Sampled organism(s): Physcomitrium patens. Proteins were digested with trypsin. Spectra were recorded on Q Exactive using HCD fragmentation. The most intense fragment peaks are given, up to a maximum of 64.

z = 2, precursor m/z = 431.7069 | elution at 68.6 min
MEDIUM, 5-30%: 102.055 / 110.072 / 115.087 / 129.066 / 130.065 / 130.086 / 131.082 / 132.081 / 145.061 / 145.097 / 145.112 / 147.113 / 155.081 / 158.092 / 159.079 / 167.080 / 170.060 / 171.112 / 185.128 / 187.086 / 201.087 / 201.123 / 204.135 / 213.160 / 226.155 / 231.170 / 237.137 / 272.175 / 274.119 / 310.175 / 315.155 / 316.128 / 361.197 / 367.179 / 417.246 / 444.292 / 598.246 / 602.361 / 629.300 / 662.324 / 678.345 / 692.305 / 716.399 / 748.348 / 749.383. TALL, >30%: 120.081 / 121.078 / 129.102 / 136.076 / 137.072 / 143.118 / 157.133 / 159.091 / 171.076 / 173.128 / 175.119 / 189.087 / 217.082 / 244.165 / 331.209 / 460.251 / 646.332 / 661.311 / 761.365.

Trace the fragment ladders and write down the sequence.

The neutral mass calculated from the precursor m/z 431.7069 and charge 2+ is 861.399 Da.

Here is the y series, read from the C-terminus and starting from water plus a proton (19.018):
y1 175.119: +156.101 = R
y? 331.209: +156.090 = perhaps R, or G + V (order unknown)
y? 460.251: +129.042 = E
y? 646.332: +186.081 = W
y? 761.365: +115.033 = D
Gap from the last y ion to MH+: 101.04 = T

Together the steps give TDWE{156.090}R, with each open stretch written as its mass.

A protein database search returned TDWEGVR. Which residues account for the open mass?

GV accounts for the 156.090 gap (calc. 156.090).
The whole peptide comes to 861.398 Da, against 861.399 measured.

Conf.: confident
Peak labels: y5 at 646.332; immonium W at 159.091; y4 at 460.251; y3 at 331.209; y1 at 175.119; a2 at 189.087; y6 at 761.365; b2 at 217.082; y1-NH3 at 158.092; y5-NH3^2+ at 315.155; immonium E at 102.055; y5-NH3 at 629.300